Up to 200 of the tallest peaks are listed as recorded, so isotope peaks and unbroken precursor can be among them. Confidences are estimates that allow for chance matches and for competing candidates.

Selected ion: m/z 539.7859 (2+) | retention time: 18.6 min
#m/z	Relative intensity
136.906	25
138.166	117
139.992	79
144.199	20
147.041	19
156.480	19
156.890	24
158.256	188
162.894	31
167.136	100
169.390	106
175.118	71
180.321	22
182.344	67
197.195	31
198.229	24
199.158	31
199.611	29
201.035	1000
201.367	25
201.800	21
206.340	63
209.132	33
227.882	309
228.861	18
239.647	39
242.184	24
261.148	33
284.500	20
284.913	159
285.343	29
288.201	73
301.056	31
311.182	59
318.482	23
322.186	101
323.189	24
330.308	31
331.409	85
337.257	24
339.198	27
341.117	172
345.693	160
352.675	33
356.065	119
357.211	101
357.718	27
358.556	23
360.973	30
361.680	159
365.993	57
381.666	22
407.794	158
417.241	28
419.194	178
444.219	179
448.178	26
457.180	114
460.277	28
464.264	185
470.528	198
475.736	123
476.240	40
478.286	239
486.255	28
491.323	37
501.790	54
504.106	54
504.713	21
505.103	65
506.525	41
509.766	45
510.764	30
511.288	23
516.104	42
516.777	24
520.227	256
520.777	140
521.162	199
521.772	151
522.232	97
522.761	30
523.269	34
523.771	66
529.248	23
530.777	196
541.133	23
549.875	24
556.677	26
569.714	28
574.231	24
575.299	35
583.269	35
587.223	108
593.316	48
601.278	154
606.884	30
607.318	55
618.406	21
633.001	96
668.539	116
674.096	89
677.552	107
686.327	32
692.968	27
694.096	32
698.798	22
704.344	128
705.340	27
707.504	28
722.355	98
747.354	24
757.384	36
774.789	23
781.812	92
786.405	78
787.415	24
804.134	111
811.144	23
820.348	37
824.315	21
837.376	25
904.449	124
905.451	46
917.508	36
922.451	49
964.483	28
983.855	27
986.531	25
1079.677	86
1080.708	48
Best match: KIDEDFRR
Est. probability: 98%
Alternative assignments: none in contention
Molecular formula: C46H75N15O15
Calculated monoisotopic mass: 1077.5567 Da
Precursor mass error: +0.5 ppm
Matched intensity: 22%
Bonds covered: 6 of 7
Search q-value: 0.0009
Measured neutral mass: 1077.557 Da
Residues the ladder does not order: F6-R7
Peak identities:
| m/z | ion |
|---|---|
| 175.118 | y1 |
| 242.184 | b2 |
| 339.198 | b3-H2O |
| 352.675 | y5-H2O(2+) |
| 357.211 | b3 |
| 361.680 | y5(2+) |
| 419.194 | y6(2+) |
| 444.219 | b7-NH3(2+) |
| 460.277 | y3-H2O |
| 475.736 | y7(2+) |
| 476.240 | y7(2+) iso1 |
| 478.286 | y3 |
| 486.255 | b4 |
| 530.777 | parent-H2O(2+) |
| 575.299 | y4-H2O |
| 583.269 | b5-H2O |
| 593.316 | y4 |
| 601.278 | b5 |
| 704.344 | y5-H2O |
| 722.355 | y5 |
| 820.348 | y6-NH3 |
| 837.376 | y6 |
| 904.449 | b7 |
| 905.451 | b7 iso1 |

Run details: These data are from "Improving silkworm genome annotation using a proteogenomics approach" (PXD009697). The sample originates from Bombyx mori. The protease here was trypsin. Spectra from LTQ Orbitrap.